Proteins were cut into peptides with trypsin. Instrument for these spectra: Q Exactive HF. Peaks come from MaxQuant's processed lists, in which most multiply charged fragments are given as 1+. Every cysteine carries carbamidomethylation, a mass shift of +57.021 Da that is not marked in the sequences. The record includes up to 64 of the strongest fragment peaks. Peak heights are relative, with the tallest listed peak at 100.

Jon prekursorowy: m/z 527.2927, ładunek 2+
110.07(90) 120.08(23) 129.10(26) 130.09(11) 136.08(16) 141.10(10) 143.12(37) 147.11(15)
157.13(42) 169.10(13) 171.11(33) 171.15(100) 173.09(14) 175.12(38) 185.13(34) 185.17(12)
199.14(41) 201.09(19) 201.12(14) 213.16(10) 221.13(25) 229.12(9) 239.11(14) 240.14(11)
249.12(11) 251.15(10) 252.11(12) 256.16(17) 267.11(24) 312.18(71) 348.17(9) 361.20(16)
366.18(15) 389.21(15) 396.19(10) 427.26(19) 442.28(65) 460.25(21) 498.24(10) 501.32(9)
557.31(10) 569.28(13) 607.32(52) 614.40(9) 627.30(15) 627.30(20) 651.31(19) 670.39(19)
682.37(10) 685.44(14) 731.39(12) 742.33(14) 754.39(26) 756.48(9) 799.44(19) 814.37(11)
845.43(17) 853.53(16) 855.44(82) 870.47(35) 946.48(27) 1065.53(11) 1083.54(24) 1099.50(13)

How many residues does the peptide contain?
9 amino acid residues.

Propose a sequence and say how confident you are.
VVTFFANQK
Probability correct: 0.90
Next best: nothing close

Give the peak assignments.
Imm-F at 120.08; y1-H2O at 129.10; y1-NH3 at 130.09; y1 at 147.11; a2 at 171.15; b2 at 199.14; y3 at 389.21; internal TFF at 396.19; y4 at 460.25; y5 at 607.32; y6 at 754.39; y7 at 855.44

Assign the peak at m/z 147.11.
The peak at m/z 147.11 belongs to y1, i.e. the last residue (K), charge 1+.